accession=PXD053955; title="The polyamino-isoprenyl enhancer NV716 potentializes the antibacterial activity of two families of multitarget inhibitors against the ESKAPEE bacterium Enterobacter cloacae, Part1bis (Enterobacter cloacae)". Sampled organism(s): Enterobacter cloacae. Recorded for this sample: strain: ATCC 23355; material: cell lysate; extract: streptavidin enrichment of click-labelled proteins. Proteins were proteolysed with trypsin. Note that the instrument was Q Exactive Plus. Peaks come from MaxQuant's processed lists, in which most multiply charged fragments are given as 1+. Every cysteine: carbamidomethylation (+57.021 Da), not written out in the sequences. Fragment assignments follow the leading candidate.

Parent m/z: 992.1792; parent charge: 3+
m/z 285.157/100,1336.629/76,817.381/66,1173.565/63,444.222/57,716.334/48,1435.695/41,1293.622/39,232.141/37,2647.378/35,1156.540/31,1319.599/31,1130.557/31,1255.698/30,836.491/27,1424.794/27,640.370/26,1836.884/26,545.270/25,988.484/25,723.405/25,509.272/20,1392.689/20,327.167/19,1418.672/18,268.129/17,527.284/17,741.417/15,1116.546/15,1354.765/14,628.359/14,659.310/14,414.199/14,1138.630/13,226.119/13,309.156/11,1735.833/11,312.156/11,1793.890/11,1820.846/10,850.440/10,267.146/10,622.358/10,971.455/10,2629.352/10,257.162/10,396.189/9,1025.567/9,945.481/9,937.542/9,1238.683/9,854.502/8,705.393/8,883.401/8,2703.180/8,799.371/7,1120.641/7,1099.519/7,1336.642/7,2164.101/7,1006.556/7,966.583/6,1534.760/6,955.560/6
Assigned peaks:
232.141  y2 +GR
444.222  y4 +PD
545.270  y5 +T
659.310  y6 +N
716.334  y7 +G
817.381  y8 +T
988.484  y9 +K[+43.0058]
1116.546  y10 +Q
1173.565  y11 +G
1336.629  y12 +Y
1435.695  y13 +V
1534.760  y14 +V
1735.833  y16 +SN
1836.884  y17 +T
2164.101  y20 +LTI
285.157  b3 +NAV
1025.567  b10
799.371  y8-H2O
971.455  y9-NH3
1099.519  y10-NH3
1156.540  y11-NH3
1319.599  y12-NH3
1418.672  y13-NH3
267.146  b3-H2O
268.129  b3-NH3
1120.641  b11-H2O
257.162  a3
309.156  int PTQ-H2O
327.167  int PTQ
414.199  int PTQS
527.284  int PTQSI
640.370  int PTQSIL
Top hit: NAVPTQSILTITSNVVYGQK[+43.0058]TGNTPDGR
Certainty: strong, 90%
Chemical formula: C126H208N38O45
Precursor mass error: +0.1 ppm
Explained intensity: 64%
Backbone bonds with an ion: 17 of 27
Measured neutral mass: 2973.516 Da
Order not shown by the fragments: N1-V3, P4-I8, L9-T10, S13-N14, P25-D26, G27-R28